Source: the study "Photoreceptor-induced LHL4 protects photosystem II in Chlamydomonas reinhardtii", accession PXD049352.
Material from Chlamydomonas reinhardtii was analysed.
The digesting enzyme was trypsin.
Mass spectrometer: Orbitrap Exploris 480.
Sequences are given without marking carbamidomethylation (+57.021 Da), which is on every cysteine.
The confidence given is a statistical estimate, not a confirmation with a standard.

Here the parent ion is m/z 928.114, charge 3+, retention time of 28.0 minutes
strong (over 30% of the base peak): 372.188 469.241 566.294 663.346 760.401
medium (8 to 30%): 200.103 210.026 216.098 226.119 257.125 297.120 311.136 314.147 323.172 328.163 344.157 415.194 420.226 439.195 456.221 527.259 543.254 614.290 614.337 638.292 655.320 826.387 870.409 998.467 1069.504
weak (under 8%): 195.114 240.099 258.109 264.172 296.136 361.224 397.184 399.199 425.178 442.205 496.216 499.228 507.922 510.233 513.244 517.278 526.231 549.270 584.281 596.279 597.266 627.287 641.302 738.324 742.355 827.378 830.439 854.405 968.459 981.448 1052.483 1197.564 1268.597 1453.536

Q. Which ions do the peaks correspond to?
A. 195.114 -> internal PP, 200.103 -> internal QA, 216.098 -> b2, 226.119 -> internal QP, 257.125 -> y2-H2O, 258.109 -> y2-NH3, 314.147 -> internal QQG, 323.172 -> internal QPP, 328.163 -> internal QQA, 344.157 -> b3, 372.188 -> y3, 397.184 -> b4-H2O, 399.199 -> internal QAQA, 415.194 -> b4, 420.226 -> internal QPPP, 442.205 -> internal QQGQ, 456.221 -> internal QQAQ, 469.241 -> y4, 517.278 -> internal PPPPQ, 526.231 -> b5-NH3, 543.254 -> b5, 549.270 -> y5-NH3, 566.294 -> y5, 596.279 -> b6-H2O, 597.266 -> b6-NH3, 614.290 -> b6, 663.346 -> y6, 742.355 -> b7, 760.401 -> y7, 870.409 -> b8, 981.448 -> b9-NH3, 998.467 -> b9, 1052.483 -> b10-NH3, 1069.504 -> b10, 1197.564 -> b11, 1268.597 -> b12

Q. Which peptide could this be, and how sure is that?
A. SQQAQAQQQAQAQQGQQGQPPPPPQQ 0.99

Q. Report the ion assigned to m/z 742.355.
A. Ion: b7. m/z: 742.355. Corresponds to the first 7 residues (SQQAQAQ), charge 1+.

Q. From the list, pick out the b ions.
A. b2, b3, b4, b5, b6, b7, b8, b9, b10, b11 and b12.

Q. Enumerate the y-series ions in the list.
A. y3, y4, y5, y6 and y7.

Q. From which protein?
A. Uncharacterized protein (CHLRE_17g729900v5, A0A2K3CQZ2), residues 293 to 318.